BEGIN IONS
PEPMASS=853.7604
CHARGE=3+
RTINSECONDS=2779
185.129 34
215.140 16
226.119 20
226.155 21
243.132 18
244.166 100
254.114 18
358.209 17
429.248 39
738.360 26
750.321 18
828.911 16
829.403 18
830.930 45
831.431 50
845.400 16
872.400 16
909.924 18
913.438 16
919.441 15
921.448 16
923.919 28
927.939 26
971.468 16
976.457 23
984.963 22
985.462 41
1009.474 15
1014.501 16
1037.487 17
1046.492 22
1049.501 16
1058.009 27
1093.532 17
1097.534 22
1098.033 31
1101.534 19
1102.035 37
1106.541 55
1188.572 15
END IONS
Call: ALYPSSVGQPFQGAYLEINKNPK with a calcium ion in place of two protons (+37.947 Da) (unlocalised)
Posterior probability: 0.40
Close rivals: -
Measured neutral mass: 2558.259 Da
Matched peaks: 185.129 is b2 | 226.155 is y2-18 | 244.166 is y2 | 358.209 is y3 | 828.911 is y14^2 | 921.448 is y16^2 | 1014.501 is y18^2 | 1049.501 is y19-17^2 | 1058.009 is y19^2 | 1097.534 is y20-18^2 | 1098.033 is y20-17^2 | 1101.534 is b20^2 | 1102.035 is b20^2 iso1 | 1106.541 is y20^2

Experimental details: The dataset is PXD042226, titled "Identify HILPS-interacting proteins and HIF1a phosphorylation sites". The sample originates from Homo sapiens. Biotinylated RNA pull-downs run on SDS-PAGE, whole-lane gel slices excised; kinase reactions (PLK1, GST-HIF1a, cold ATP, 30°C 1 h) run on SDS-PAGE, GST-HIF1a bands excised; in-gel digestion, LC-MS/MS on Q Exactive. Experimental condition: material: in vitro kinase reaction (recombinant GST-HIF1a); treatment: kinase: PLK1 T210D (active). Protein digestion was performed with trypsin. Precursors were fragmented using HCD; instrument: Q Exactive.